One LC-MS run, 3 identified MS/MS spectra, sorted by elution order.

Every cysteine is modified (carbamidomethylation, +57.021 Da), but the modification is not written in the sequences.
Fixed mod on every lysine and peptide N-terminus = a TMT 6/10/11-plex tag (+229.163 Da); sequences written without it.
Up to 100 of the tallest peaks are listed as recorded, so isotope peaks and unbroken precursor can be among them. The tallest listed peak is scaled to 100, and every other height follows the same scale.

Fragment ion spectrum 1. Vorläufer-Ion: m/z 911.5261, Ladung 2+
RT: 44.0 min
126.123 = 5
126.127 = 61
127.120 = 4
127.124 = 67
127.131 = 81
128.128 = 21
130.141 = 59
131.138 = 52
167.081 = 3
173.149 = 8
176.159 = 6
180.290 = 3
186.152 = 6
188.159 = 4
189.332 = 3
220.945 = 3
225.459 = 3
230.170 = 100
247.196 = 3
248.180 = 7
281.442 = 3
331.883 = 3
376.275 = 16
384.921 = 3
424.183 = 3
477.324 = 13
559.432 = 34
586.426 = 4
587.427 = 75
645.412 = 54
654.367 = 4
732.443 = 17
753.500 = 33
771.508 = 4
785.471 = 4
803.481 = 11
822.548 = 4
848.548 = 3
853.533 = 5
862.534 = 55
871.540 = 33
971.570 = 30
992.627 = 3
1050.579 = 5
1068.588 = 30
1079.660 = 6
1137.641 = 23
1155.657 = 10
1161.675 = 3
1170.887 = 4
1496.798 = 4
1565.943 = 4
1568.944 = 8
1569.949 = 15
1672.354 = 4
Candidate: KPS(ph)PAASPATK
Probability: 99%
Monoisotopic mass: 1821.0370 Da | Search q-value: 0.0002 | Protein's organism: Homo sapiens
Marked peaks: 126.123 reporter ion, 126.127 reporter ion, 127.120 reporter ion, 127.124 reporter ion, 127.131 reporter ion, 128.128 reporter ion, 130.141 reporter ion, 131.138 reporter ion, 230.170 tag ion, 376.275 y1, 477.324 y2, 559.432 a1, 587.427 b1, 645.412 y4, 732.443 y5, 753.500 b3-H3PO4, 785.471 y6-H2O, 803.481 y6, 862.534 precursor-H3PO4++, 971.570 y8, 992.627 b6-H3PO4, 1079.660 b7-H3PO4, 1137.641 y10-H3PO4

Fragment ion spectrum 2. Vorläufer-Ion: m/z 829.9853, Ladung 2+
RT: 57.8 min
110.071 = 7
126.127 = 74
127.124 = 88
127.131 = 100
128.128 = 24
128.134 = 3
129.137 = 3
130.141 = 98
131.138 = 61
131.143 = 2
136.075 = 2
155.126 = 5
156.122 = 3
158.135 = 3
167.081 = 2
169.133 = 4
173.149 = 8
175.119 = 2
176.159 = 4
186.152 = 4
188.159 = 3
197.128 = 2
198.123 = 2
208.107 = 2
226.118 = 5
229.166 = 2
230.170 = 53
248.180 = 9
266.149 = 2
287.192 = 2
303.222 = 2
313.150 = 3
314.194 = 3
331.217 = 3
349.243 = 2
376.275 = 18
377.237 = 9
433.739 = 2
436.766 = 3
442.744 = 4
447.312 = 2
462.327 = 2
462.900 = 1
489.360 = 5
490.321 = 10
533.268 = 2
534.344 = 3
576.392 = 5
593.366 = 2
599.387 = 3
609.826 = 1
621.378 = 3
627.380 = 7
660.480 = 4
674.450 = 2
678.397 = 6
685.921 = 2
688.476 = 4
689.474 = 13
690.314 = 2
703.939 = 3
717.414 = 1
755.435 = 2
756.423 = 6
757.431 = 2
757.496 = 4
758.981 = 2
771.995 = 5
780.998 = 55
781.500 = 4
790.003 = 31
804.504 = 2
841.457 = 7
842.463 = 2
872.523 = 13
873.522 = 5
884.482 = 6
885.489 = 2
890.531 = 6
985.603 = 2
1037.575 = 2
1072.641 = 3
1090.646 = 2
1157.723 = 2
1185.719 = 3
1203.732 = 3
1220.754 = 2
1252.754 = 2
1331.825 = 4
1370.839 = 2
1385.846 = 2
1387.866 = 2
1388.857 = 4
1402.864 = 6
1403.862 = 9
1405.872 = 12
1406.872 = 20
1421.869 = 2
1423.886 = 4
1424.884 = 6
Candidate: TKS(ph)DLSLK
Probability: 99%
Monoisotopic mass: 1657.9624 Da | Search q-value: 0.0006 | Protein's organism: Homo sapiens
Marked peaks: 126.127 reporter ion, 127.124 reporter ion, 127.131 reporter ion, 128.128 reporter ion, 128.134 reporter ion, 129.137 reporter ion, 130.141 reporter ion, 131.138 reporter ion, 131.143 reporter ion, 230.170 tag ion, 303.222 a1, 331.217 b1, 376.275 y1, 436.766 b4-H3PO4++, 489.360 y2, 576.392 y3, 593.366 b7-H3PO4++, 660.480 a2, 688.476 b2, 689.474 y4, 757.496 b3-H3PO4, 780.998 precursor-H3PO4++, 781.500 precursor-H3PO4++ iso1, 804.504 y5, 872.523 b4-H3PO4, 873.522 b4-H3PO4 iso1, 985.603 b5-H3PO4, 1072.641 b6-H3PO4, 1185.719 b7-H3PO4

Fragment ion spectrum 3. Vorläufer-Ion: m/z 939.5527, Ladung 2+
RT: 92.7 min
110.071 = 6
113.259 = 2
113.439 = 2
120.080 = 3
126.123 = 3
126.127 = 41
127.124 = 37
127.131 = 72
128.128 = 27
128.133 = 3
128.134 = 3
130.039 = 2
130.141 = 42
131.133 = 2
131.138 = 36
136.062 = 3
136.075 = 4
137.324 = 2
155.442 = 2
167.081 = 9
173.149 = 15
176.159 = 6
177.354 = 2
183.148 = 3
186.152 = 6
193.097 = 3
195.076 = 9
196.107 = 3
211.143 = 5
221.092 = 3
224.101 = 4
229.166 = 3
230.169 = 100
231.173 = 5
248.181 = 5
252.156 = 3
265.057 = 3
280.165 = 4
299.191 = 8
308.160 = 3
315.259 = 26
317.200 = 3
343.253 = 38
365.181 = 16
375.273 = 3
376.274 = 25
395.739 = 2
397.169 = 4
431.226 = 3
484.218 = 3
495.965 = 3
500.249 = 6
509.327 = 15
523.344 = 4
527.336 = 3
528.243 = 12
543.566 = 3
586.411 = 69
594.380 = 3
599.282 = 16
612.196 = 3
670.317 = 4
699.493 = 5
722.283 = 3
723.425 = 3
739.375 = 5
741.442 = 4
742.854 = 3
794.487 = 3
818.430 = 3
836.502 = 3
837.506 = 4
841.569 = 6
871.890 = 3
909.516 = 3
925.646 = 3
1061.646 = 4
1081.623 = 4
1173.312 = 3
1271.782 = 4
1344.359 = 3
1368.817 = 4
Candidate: IPS(ph)PLGYAAIPIK
Probability: 99%
Monoisotopic mass: 1877.0833 Da | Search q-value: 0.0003 | Protein's organism: Homo sapiens
Marked peaks: 126.123 reporter ion, 126.127 reporter ion, 127.124 reporter ion, 127.131 reporter ion, 128.128 reporter ion, 128.133 reporter ion, 128.134 reporter ion, 130.141 reporter ion, 131.133 reporter ion, 131.138 reporter ion, 136.075 imm Y, 230.169 tag ion, 231.173 tag ion iso1, 315.259 a1, 343.253 b1, 376.274 y1, 431.226 internal PLGY, 509.327 b3-H3PO4, 586.411 y3, 699.493 y4, 841.569 y6, 1061.646 y8, 1081.623 b9-H3PO4, 1271.782 y10

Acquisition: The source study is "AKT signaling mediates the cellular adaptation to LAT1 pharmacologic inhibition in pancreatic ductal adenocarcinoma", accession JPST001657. The sample was sourced from Homo sapiens. The protease used was trypsin. Acquired on Q Exactive.